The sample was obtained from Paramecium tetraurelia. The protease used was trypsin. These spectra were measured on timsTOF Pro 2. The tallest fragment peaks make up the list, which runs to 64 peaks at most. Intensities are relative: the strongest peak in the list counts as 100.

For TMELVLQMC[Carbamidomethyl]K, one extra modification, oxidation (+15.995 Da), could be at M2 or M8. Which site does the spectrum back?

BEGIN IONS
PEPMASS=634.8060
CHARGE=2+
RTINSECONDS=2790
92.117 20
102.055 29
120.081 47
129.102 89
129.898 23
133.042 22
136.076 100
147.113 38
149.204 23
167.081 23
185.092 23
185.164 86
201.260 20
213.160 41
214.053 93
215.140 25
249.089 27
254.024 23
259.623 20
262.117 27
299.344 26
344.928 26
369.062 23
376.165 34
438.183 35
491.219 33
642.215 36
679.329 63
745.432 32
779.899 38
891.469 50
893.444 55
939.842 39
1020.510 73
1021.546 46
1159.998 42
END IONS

The residue carrying it is M2: TM[Oxidation]ELVLQMC[Carbamidomethyl]K. The evidence from y5 at 679.329, y7 at 891.469 and y8 at 1020.510 fits M2 and not M8.

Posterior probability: 0.99
Peaks accounted for: [(102.055, "imm. E"), (129.102, "y1-18"), (133.042, "imm. C(cam)"), (147.113, "y1"), (185.092, "b2-64"), (249.089, "b2"), (438.183, "y3"), (491.219, "b4"), (679.329, "y5"), (891.469, "y7"), (1020.510, "y8")]